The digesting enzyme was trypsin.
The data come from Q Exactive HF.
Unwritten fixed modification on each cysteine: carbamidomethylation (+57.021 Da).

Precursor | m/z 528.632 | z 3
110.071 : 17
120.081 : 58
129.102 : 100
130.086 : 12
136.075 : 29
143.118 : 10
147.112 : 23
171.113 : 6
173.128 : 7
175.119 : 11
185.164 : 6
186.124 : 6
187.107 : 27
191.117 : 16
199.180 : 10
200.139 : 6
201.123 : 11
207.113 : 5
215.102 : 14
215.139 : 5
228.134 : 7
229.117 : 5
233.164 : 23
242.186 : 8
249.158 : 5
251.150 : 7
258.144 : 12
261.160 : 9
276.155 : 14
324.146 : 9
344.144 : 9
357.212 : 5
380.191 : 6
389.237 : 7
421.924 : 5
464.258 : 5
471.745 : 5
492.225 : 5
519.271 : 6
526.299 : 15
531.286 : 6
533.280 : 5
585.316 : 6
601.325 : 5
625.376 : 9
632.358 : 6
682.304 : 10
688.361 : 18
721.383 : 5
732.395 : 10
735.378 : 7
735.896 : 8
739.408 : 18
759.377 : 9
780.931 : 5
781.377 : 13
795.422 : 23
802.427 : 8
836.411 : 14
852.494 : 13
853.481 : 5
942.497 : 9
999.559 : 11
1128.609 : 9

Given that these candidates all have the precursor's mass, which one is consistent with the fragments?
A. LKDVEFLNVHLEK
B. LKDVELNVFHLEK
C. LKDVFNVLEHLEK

The answer is A. Matched ions (b and y): 14 for A, 10 for B and 8 for C.

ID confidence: 99%
Ions assigned: 129.102 = y1-H2O, 120.081 = immonium F, 147.112 = y1, 739.408 = y6, 110.071 = immonium H, 526.299 = y4, 276.155 = y2, 852.494 = y7, 130.086 = y1-NH3, 258.144 = y2-H2O, 999.559 = y8, 732.395 = b6, 344.144 = int(DVE), 942.497 = b8-NH3, 1128.609 = y9, 625.376 = y5, 735.896 = y12^2, 242.186 = b2, 389.237 = y3, 380.191 = int(HLE), 585.316 = b5, 471.745 = b8-NH3^2, 357.212 = b3, 464.258 = int(LNVH)